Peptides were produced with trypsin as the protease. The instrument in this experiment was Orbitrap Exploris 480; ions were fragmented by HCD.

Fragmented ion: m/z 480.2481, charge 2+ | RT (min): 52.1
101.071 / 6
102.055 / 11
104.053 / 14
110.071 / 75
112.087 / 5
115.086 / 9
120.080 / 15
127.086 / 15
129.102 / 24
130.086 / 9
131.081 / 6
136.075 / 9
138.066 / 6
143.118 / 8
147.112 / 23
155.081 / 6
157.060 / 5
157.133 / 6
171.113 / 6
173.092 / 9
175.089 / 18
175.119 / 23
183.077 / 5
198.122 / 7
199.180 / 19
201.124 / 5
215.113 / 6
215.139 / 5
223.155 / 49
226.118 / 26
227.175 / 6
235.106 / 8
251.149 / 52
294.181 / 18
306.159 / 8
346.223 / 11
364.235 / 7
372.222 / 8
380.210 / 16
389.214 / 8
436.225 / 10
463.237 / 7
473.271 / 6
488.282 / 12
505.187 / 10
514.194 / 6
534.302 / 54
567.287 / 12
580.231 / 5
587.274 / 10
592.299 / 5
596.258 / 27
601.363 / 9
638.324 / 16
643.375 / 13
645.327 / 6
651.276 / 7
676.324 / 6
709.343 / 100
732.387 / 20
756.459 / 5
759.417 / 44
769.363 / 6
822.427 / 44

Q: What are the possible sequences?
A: HLIGC[Carbamidomethyl]FGR, probability 99%

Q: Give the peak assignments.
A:
immonium H	110.071
immonium R-NH3	112.087
immonium F	120.080
int. IG-CO	143.118
int. IG	171.113
y1	175.119
int. LI-CO	199.180
y2-NH3	215.113
a2	223.155
int. LI	227.175
b2	251.149
b3-H2O	346.223
b3	364.235
y5	596.258
y6	709.343
y7	822.427
Probably mixed in: SDLGITPQK (2+), giving y1 147.112, y3 372.222, y4 473.271, y6 643.375, y7 756.459